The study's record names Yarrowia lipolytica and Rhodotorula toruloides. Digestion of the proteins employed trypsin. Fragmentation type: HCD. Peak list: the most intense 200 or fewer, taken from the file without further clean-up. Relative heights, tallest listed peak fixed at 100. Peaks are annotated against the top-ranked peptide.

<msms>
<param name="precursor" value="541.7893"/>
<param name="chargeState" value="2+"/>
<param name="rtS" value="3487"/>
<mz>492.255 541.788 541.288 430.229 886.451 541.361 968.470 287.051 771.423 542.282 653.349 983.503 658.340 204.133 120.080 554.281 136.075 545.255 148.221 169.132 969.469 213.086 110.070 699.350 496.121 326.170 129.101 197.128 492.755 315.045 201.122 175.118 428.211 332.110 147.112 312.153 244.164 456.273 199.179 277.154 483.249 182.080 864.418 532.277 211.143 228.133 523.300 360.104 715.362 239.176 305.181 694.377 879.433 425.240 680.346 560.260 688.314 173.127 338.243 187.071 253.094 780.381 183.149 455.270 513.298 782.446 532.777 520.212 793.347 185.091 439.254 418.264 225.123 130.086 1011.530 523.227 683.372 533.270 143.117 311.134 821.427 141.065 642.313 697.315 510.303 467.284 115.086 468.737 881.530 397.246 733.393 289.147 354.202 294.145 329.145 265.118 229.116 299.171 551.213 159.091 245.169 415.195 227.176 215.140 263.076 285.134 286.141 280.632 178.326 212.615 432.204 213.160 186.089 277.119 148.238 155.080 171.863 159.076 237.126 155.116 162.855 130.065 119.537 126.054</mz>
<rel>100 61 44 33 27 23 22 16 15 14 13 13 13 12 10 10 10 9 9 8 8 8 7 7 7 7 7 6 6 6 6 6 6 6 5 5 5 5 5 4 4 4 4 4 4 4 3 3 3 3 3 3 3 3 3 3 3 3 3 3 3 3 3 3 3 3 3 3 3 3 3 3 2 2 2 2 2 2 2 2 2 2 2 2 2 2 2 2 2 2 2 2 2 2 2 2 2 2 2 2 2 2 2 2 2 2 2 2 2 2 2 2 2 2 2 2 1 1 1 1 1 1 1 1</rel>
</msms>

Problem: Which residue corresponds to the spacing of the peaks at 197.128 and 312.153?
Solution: Observed difference: 115.025. Matching residue: aspartate (D). Residue mass: 115.027.

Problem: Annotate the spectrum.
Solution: 147.112 [y(1) +K] | 204.133 [y(2) +G] | 430.229 [y(4) +PE] | 545.255 [y(5) +D] | 658.340 [y(6) +L] | 771.423 [y(7) +L] | 886.451 [y(8) +D] | 983.503 [y(9) +P] | 492.255 [y(9)++] | 197.128 [b(2) +VP] | 312.153 [b(3) +D] | 425.240 [b(4) +L] | 653.349 [b(6) +LD] | 129.101 [y(1)-H2O] | 130.086 [y(1)-NH3] | 483.249 [y(9)-H2O++] | 294.145 [b(3)-H2O] | 169.132 [a(2)] | 397.246 [a(4)] | 533.270 [prec-NH3++] | 541.788 [prec++] | 159.076 [int(EG-CO)] | 185.091 [int(PD-CO)] | 187.071 [int(EG)] | 199.179 [int(LL-CO)] | 201.122 [int(DL-CO)] | 213.086 [int(PD)] | 227.176 [int(LL)] | 229.116 [int(DL)] | 326.170 [int(PDL)] | 439.254 [int(PDLL)] | 554.281 [int(PDLLD)] | 492.755 [y(9)++ isotope]

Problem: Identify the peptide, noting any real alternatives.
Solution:
  VPDLLDPEGK [confident, 99%]